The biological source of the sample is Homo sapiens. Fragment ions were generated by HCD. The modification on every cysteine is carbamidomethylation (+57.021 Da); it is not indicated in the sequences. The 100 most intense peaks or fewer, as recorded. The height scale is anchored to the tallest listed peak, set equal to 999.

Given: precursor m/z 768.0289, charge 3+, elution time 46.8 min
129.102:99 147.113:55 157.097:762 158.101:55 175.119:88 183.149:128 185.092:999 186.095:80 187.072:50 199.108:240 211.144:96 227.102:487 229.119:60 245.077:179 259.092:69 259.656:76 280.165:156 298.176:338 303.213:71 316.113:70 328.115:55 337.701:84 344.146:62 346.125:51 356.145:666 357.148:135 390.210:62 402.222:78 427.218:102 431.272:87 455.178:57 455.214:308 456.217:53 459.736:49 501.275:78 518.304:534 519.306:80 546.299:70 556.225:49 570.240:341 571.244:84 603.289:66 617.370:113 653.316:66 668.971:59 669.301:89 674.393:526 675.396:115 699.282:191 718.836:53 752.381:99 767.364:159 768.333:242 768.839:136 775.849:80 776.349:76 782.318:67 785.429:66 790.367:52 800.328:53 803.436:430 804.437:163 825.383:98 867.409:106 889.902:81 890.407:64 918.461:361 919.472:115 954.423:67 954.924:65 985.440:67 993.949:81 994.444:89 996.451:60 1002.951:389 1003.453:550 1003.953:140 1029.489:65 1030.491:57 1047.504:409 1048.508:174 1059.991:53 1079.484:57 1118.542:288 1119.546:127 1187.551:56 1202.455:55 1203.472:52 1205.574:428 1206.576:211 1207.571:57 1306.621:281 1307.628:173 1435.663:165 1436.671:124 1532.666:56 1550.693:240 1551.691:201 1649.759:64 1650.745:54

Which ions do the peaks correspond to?
147.113 [y1 +K] | 303.213 [y2 +R] | 431.272 [y3 +Q] | 518.304 [y4 +S] | 259.656 [y4(2+)] | 617.370 [y5 +V] | 674.393 [y6 +G] | 337.701 [y6(2+)] | 803.436 [y7 +E] | 402.222 [y7(2+)] | 918.461 [y8 +D] | 459.736 [y8(2+)] | 1047.504 [y9 +E] | 1118.542 [y10 +A] | 1205.574 [y11 +S] | 603.289 [y11(2+)] | 1306.621 [y12 +T] | 1435.663 [y13 +E] | 1550.693 [y14 +D] | 775.849 [y14(2+)] | 1649.759 [y15 +V] | 825.383 [y15(2+)] | 889.902 [y16(2+) +E] | 954.423 [y17(2+) +E] | 1002.951 [y18(2+) +P] | 668.971 [y18(3+)] | 185.092 [b2 +SP] | 298.176 [b3 +L] | 653.316 [b6 +PEE] | 752.381 [b7 +V] | 867.409 [b8 +D] | 996.451 [b9 +E] | 129.102 [y1-H2O] | 501.275 [y4-NH3] | 785.429 [y7-H2O] | 1029.489 [y9-H2O] | 993.949 [y18-H2O(2+)] | 280.165 [b3-H2O] | 1079.484 [b10-H2O] | 157.097 [a2] | 183.149 [PL-CO internal] | 187.072 [EG internal] | 199.108 [PE-CO internal] | 211.144 [PL internal] | 227.102 [PE internal] | 229.119 [EV internal] | 245.077 [DE internal] | 259.092 [EE internal] | 316.113 [AED internal] | 328.115 [DET-H2O internal] | 344.146 [EVD internal] | 346.125 [DET internal] | 356.145 [PEE internal] | 455.214 [PEEV internal] | 570.240 [PEEVD internal] | 699.282 [PEEVDE internal] | 158.101 [a2 isotope] | 186.095 [b2 isotope] | 357.148 [PEE internal isotope] | 456.217 [PEEV internal isotope] | 519.306 [y4 isotope] | 571.244 [PEEVD internal isotope] | 669.301 [y18(3+) isotope] | 675.396 [y6 isotope] | 776.349 [y14(2+) isotope] | 804.437 [y7 isotope] | 890.407 [y16(2+) isotope] | 919.472 [y8 isotope] | 954.924 [y17(2+) isotope] | 994.444 [y18-H2O(2+) isotope] | 1003.453 [y18(2+) isotope] | 1003.953 [y18(2+) 2nd isotope] | 1030.491 [y9-H2O isotope] | 1048.508 [y9 isotope] | 1119.546 [y10 isotope] | 1206.576 [y11 isotope] | 1207.571 [y11 2nd isotope] | 1307.628 [y12 isotope] | 1436.671 [y13 isotope] | 1551.691 [y14 isotope]

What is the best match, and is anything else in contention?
{"SPLPEEVDETSAEDEGVSQRK": "99%"}